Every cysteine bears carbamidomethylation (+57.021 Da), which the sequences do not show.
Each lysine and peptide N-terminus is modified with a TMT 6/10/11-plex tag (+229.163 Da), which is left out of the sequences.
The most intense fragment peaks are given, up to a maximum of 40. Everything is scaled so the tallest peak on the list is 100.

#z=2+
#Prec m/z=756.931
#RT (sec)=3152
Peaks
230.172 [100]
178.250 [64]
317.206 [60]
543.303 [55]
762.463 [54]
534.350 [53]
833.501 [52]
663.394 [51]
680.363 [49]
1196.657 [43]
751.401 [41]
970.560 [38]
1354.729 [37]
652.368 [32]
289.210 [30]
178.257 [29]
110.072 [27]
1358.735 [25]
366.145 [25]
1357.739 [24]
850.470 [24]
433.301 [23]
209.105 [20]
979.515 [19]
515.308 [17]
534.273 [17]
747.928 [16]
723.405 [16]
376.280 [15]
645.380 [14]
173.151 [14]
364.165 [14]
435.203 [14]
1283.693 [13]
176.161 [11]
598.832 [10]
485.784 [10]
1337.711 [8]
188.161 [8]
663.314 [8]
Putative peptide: SPEHAVETGK (0.99)
PTMs: only the fixed ones | Formula: C60[13C]8H111N15[15N]2O21 | Intensity explained: 78% | Cleavages seen: 8 of 9 | Protein: Radical SAM domain protein (Dhaf_2654, B8FW68) | Position in protein: 178-187 | Protein's organism: Desulfitobacterium hafniense | Residues the ladder does not order: P2-E3
Fragment ions: y1 376.280, y2 433.301, y3 534.350, y4 663.394, y5 762.463, y6 833.501, y7 970.560, y7++ 485.784, y9 1196.657, y9++ 598.832, b1 317.206, b3 543.303, b4 680.363, b5 751.401, b6 850.470, b7 979.515, y4-H2O 645.380, a1 289.210, a3 515.308, a4 652.368, a5 723.405, prec-H2O++ 747.928, int. HA 209.105, int. PEH 364.165, int. PEHA 435.203, int. PEHAV 534.273, int. PEHAVE 663.314, imm(H) 110.072, tag ion 230.172

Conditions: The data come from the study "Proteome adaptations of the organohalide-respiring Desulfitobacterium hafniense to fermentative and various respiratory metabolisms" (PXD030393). Taxon: Desulfitobacterium hafniense DCB-2. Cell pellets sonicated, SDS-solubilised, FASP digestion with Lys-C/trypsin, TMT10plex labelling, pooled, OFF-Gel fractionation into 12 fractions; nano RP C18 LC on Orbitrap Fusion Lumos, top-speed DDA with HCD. The sample: strain: DCB-2; material: cells; extract: OFF-Gel peptide fraction; fraction: 05. Digestion protease: trypsin. Note that the data were acquired on Orbitrap Fusion Lumos with HCD fragmentation.